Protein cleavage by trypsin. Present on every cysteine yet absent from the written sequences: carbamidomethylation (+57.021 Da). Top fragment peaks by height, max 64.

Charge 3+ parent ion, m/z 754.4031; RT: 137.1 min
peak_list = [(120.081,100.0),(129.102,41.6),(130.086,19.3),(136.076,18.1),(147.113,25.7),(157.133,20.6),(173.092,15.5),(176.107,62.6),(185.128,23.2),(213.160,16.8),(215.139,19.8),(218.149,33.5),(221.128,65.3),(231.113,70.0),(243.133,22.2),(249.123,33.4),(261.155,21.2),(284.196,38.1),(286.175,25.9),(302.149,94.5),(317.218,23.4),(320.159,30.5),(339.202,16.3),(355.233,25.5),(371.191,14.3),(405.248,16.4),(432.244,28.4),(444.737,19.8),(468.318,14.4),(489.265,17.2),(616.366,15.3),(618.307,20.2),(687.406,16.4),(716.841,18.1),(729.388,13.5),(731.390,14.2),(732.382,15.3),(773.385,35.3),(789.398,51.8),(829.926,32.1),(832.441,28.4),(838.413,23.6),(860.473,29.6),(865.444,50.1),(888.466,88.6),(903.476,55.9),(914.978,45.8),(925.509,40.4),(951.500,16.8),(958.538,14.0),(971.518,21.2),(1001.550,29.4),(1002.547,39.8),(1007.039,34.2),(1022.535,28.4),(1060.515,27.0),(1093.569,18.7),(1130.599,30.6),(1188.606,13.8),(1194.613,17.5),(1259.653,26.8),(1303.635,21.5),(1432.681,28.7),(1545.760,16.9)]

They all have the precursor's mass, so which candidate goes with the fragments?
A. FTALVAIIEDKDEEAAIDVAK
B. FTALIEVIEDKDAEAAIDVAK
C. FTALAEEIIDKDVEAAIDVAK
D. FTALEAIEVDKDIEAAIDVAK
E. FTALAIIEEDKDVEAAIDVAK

Choice A, FTALVAIIEDKDEEAAIDVAK.

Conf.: 0.99
Peak annotations: 120.081 [Imm-F]; 129.102 [y1-H2O]; 130.086 [y1-NH3]; 147.113 [y1]; 157.133 [internal AL-CO]; 173.092 [internal TA]; 185.128 [internal AL]; 213.160 [internal LV]; 215.139 [internal IE-CO]; 218.149 [y2]; 221.128 [a2]; 231.113 [b2-H2O]; 243.133 [internal IE]; 249.123 [b2]; 284.196 [internal ALV]; 286.175 [internal TAL]; 302.149 [b3-H2O]; 317.218 [y3]; 320.159 [b3]; 355.233 [internal ALVA]; 371.191 [internal AAID]; 432.244 [y4]; 616.366 [y6]; 687.406 [y7]; 716.841 [y13^2+]; 773.385 [y14^2+]; 829.926 [y15^2+]; 865.444 [y16^2+]; 914.978 [y17^2+]; 971.518 [y18^2+]; 1007.039 [y19^2+]; 1022.535 [b19^2+]; 1060.515 [y10]; 1188.606 [y11]; 1303.635 [y12]; 1432.681 [y13]; 1545.760 [y14]